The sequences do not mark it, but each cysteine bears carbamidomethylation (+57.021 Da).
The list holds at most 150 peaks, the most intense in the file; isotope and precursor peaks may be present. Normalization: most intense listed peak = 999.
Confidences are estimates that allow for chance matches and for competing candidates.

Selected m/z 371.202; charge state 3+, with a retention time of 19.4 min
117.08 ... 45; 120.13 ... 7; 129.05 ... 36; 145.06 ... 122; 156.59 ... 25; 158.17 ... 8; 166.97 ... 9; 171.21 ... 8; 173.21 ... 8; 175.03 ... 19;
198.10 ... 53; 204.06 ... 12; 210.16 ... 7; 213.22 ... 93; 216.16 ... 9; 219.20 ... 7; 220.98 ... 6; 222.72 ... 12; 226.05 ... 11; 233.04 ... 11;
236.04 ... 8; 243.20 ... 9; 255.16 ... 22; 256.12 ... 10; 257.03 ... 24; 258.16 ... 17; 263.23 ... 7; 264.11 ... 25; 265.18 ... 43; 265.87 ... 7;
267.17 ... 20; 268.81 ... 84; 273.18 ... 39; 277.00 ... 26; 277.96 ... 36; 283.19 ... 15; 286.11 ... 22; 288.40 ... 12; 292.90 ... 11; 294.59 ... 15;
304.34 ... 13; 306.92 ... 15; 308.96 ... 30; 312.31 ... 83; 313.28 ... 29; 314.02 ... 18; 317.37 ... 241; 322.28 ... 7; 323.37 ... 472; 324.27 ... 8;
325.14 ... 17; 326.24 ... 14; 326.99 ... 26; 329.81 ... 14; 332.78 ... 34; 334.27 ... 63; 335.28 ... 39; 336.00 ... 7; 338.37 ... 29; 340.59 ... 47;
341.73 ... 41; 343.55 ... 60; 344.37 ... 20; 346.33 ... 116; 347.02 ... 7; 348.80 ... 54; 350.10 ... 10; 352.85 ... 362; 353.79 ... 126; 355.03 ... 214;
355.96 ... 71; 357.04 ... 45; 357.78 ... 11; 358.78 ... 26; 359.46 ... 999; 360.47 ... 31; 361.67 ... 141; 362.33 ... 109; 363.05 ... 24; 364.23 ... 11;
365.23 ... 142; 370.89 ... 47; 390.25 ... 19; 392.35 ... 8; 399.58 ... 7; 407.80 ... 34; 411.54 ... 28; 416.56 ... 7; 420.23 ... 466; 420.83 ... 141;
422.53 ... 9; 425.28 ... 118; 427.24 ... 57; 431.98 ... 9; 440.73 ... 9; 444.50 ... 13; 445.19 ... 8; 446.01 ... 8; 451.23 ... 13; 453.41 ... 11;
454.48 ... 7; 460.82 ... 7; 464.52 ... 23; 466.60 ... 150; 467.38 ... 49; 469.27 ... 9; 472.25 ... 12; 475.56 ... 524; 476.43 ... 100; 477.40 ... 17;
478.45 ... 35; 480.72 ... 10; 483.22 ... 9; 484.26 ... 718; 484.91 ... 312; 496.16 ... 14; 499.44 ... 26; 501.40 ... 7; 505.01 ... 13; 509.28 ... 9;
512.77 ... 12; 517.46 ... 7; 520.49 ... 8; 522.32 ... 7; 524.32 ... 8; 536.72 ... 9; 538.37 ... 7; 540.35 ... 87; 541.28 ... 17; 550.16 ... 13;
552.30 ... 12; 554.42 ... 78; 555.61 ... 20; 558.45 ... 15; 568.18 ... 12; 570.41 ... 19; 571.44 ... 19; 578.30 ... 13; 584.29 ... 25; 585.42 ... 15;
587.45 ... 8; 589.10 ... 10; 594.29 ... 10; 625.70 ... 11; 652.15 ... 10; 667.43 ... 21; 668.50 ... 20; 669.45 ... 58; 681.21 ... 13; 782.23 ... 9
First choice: GSQTAIELHR
Estimated confidence: 99%
Modifications: none; Calculated mass: 1110.5782 Da; Cleavages seen: 6 of 9
Assigned peaks: [(117.08, "a2"), (145.06, "b2"), (213.22, "y3 2+"), (255.16, "b3-H2O"), (273.18, "b3"), (312.31, "y2"), (323.37, "y8 3+"), (334.27, "y5 2+"), (346.33, "a4 or y9-H2O 3+"), (365.23, "precursor-H2O 3+"), (420.23, "y7 2+"), (425.28, "y3"), (475.56, "y8-H2O 2+"), (484.26, "y8 2+"), (540.35, "b6-H2O"), (541.28, "b6-H2O iso1"), (554.42, "y4"), (555.61, "y4 iso1"), (667.43, "y5")]

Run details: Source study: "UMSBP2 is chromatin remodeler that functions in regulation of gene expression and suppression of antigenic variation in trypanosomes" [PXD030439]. Sample species: Trypanosoma brucei. The peptides result from digestion with trypsin. Measured on LTQ Orbitrap (CID). Fragment masses are of low resolution, good to about 0.5 m/z.